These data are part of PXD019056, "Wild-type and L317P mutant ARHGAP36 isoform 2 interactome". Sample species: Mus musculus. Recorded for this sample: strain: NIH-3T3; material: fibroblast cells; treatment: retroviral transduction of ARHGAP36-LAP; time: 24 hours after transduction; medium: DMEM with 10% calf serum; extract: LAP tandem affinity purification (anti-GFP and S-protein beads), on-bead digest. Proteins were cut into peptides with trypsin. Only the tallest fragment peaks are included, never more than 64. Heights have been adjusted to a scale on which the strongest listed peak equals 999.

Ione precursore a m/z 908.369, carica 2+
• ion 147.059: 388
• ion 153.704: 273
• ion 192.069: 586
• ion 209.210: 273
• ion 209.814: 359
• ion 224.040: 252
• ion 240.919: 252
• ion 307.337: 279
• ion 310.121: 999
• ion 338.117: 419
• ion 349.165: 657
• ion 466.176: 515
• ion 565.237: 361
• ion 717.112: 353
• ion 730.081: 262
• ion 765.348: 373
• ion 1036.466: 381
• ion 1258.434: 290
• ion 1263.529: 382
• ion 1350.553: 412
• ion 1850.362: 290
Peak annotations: 349.17 y2, 565.24 y4, 765.35 y6, 1263.53 y10, 1350.55 y11, 338.12 b2, 466.18 b3, 1036.47 y9-64, 147.06 a1, 310.12 a2
Leading candidate: C(pam)YQSYSTM(ox)SITDC(pam)R (prob. 90%)
Modified residues: propionamide on C1, oxidation on M8 and propionamide on C13
Elemental formula: C73H114N20O28S3
Explained intensity: 58%
Backbone bonds with an ion: 6 of 13
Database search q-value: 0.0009
Taxon: Bos taurus
Measured neutral mass: 1814.723 Da
Stretches of unproven order: C1-Y2, Y5-M8, S9-I10, T11-D12, C13-R14